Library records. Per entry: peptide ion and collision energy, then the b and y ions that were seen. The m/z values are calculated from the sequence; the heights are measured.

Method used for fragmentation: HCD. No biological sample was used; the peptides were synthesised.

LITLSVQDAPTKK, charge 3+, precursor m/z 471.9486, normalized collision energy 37
147.113 14 y1
227.175 31 b2
237.158 7 y4 2+
272.676 2 y5 2+
275.208 25 y2
328.223 11 b3
376.255 12 y3
394.219 7 y7 2+
443.753 5 y8 2+
473.308 100 y4
487.269 12 y9 2+
528.339 3 b5
543.811 4 y10 2+
544.345 59 y5
594.335 3 y11 2+
659.372 45 y6
787.431 35 y7
886.499 19 y8
973.531 69 y9
1086.615 5 y10
1187.663 1 y11

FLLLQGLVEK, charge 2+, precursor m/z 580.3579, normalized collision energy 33
147.113 7 y1
261.160 100 b2
276.155 10 y2
374.244 27 b3
375.224 14 y3
393.740 3 y7 2+
450.282 3 y8 2+
487.328 2 b4
488.308 4 y4
545.329 35 y5
673.388 41 y6
786.472 65 y7
899.556 91 y8
1012.640 9 y9

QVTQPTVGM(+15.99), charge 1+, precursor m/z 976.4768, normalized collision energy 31
223.075 9 y2
228.134 9 b2
322.143 14 y3
329.182 7 b3
457.241 9 b4
520.244 100 y5
554.293 4 b5
648.302 4 y6
754.409 8 b7

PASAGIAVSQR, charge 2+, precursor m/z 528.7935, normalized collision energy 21
169.097 62 b2
175.119 3 y1
256.129 27 b3
303.178 5 y2
327.166 36 b4
384.188 17 b5
390.210 39 y3
444.749 5 y9 2+
480.267 4 y10 2+
489.278 29 y4
497.272 50 b6
560.315 94 y5
568.309 20 b7
667.377 19 b8
673.399 22 y6
730.421 75 y7
754.409 3 b9
801.458 29 y8
882.468 2 b10
888.490 100 y9
959.527 21 y10

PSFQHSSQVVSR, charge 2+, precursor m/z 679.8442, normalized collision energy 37
175.119 23 y1
185.092 32 b2
262.151 11 y2
332.160 11 b3
361.219 13 y3
450.238 20 y8 2+
460.219 8 b4
460.288 8 y4
587.802 5 y10 2+
588.346 8 y5
597.278 5 b5
631.318 9 y11 2+
675.378 29 y6
762.410 100 y7
899.469 89 y8
1027.528 20 y9
1174.596 4 y10
1261.628 10 y11

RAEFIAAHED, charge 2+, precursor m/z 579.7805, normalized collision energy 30
263.087 5 y2
344.692 5 b6 2+
357.188 3 b3
380.211 2 b7 2+
400.146 33 y3
448.741 67 b8 2+
471.183 8 y4
504.257 4 b4
513.262 68 b9 2+
542.221 6 y5
617.341 10 b5
655.305 1 y6
688.378 22 b6
759.415 100 b7
896.474 10 b8

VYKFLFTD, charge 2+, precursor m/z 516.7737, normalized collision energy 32
134.045 39 y1
235.092 100 y2
263.139 19 b2
382.161 14 y3
538.302 24 b4
642.313 57 y5
651.386 21 b5
770.408 76 y6
798.455 26 b6
933.472 33 y7

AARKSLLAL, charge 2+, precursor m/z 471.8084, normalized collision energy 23
132.102 10 y1
143.081 2 b2
203.139 28 y2
299.183 2 b3
314.200 3 b6 2+
316.223 3 y3
370.742 46 b7 2+
406.261 100 b8 2+
427.278 5 b4
514.310 2 b5
627.394 13 b6
740.478 39 b7
811.515 6 b8

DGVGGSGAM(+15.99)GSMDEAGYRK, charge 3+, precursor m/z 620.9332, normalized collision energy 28
147.113 2 y1
173.056 5 b2
272.124 7 b3
329.146 2 b4
523.299 3 y4
557.253 3 y10 2+
594.336 2 y5
630.771 4 y11 2+
666.290 4 y12 2+
694.800 14 y13 2+
723.378 5 y6
738.316 10 y14 2+
766.827 19 y15 2+
795.338 100 y16 2+
838.405 2 y7
844.872 2 y17 2+
969.446 2 y8
1056.478 2 y9
1113.499 6 y10
1260.535 2 y11

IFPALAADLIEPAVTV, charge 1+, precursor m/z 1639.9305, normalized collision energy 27
219.134 2 y2
261.160 4 b2
318.202 2 y3
358.213 3 b3
429.250 17 b4
486.292 31 y5
542.334 16 b5
613.371 26 b6
615.335 9 y6
684.408 25 b7
799.435 65 b8
912.519 100 b9
1025.603 43 b10
1154.646 26 b11
1322.735 2 b13
1379.778 2 y14
1421.804 4 b14

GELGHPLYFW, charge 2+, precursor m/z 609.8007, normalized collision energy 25
187.071 8 b2
205.097 75 y1
300.155 1 b3
352.166 48 y2
434.222 3 b8 2+
494.236 16 b5
507.756 6 b9 2+
515.229 2 y3
516.769 2 y8 2+
591.289 1 b6
704.373 14 b7
725.366 5 y5
867.436 66 b8
919.446 7 y7
1014.504 100 b9
1032.530 9 y8

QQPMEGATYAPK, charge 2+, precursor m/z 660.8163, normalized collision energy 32
147.113 26 y1
244.166 100 y2
257.124 17 b2
315.203 23 y3
478.266 8 y4
532.758 23 y10 2+
579.314 8 y5
650.351 4 y6
707.372 27 y7
836.415 44 y8
967.455 13 y9
1006.430 4 b9
1064.508 55 y10

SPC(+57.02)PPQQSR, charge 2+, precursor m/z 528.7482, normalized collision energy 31
175.119 2 y1
185.092 10 b2
262.151 3 y2
308.164 10 y5 2+
345.123 19 b3
356.690 36 y6 2+
390.210 1 y3
436.706 14 y7 2+
485.232 9 y8 2+
518.268 2 y4
615.321 31 y5
712.374 100 y6
872.404 27 y7